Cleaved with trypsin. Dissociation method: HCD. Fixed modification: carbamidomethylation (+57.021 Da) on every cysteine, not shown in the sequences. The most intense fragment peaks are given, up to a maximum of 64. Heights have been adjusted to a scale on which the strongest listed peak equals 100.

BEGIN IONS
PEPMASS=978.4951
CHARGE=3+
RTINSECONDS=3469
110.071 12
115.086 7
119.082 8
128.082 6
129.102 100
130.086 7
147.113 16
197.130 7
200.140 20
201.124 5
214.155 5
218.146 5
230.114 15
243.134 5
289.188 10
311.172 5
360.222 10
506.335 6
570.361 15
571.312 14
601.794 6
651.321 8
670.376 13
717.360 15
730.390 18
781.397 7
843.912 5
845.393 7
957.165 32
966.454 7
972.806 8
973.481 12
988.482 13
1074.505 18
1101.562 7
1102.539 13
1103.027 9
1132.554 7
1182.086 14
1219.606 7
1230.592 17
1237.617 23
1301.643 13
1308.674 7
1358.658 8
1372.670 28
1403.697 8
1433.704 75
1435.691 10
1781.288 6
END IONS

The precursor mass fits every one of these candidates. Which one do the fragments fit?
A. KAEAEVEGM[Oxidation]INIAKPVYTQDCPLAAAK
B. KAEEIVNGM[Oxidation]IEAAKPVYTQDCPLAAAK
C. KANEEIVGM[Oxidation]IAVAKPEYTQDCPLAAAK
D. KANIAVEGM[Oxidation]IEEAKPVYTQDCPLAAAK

The peptide is KAEEIVNGM[Oxidation]IEAAKPVYTQDCPLAAAK (B).

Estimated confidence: 99%
Assigned peaks: y1-H2O at 129.102; y1-NH3 at 130.086; y1 at 147.113; internal-PV at 197.130; b2 at 200.140; y2-NH3 at 201.124; y2 at 218.146; internal-TQ at 230.114; internal-EI at 243.134; y3 at 289.188; b3-H2O at 311.172; y4 at 360.222; y6 at 570.361; b5 at 571.312; b12(2+) at 651.321; b6 at 670.376; y13(2+) at 717.360; y7 at 730.390; y14(2+) at 781.397; precursor-CH4SO(3+) at 957.165; precursor-NH3(3+) at 972.806; y9 at 973.481; b9 at 988.482; y10 at 1074.505; b10 at 1101.562; b20(2+) at 1102.539; y21(2+) at 1132.554; y22(2+) at 1182.086; b11 at 1230.592; b12 at 1301.643; b13-CH4SO at 1308.674; b25(2+) at 1358.658; b13 at 1372.670; y13 at 1433.704